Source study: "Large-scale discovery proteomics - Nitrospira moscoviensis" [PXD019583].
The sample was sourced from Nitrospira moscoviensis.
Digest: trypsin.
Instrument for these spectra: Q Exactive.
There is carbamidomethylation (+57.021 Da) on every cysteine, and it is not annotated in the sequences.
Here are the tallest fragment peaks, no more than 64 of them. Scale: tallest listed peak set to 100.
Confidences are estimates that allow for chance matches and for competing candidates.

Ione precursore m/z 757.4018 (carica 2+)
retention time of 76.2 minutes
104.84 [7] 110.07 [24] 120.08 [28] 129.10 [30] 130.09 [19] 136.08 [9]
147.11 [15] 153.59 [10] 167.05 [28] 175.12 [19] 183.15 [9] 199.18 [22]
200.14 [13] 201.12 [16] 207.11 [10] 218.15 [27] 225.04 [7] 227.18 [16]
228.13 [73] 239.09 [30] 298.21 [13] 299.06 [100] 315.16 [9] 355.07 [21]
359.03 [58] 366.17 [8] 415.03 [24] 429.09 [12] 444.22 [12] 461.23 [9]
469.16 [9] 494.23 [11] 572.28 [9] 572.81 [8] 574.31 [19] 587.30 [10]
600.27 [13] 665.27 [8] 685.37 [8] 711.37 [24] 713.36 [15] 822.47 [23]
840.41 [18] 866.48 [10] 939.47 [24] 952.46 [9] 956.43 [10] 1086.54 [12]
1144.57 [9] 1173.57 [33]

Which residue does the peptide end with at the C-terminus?
Lysine (K).

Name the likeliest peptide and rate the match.
GGIISFVEHLNEAK, 99%

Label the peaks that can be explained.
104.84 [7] [none] 110.07 [24] [immonium H] 120.08 [28] [immonium F] 129.10 [30] [y1-H2O] 130.09 [19] [y1-NH3] 136.08 [9] [none]
147.11 [15] [y1] 153.59 [10] [none] 167.05 [28] [none] 175.12 [19] [none] 183.15 [9] [none] 199.18 [22] [none]
200.14 [13] [a3] 201.12 [16] [y2-NH3] 207.11 [10] [none] 218.15 [27] [y2] 225.04 [7] [none] 227.18 [16] [none]
228.13 [73] [b3] 239.09 [30] [none] 298.21 [13] [none] 299.06 [100] [none] 315.16 [9] [none] 355.07 [21] [none]
359.03 [58] [none] 366.17 [8] [VEH internal] 415.03 [24] [none] 429.09 [12] [none] 444.22 [12] [y4-NH3] 461.23 [9] [y4]
469.16 [9] [none] 494.23 [11] [EHLN internal] 572.28 [9] [none] 572.81 [8] [none] 574.31 [19] [y5] 587.30 [10] [y10(2+)]
600.27 [13] [none] 665.27 [8] [none] 685.37 [8] [none] 711.37 [24] [y6] 713.36 [15] [none] 822.47 [23] [none]
840.41 [18] [y7] 866.48 [10] [none] 939.47 [24] [y8] 952.46 [9] [none] 956.43 [10] [none] 1086.54 [12] [y9]
1144.57 [9] [none] 1173.57 [33] [y10]

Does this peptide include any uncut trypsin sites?
No site was missed.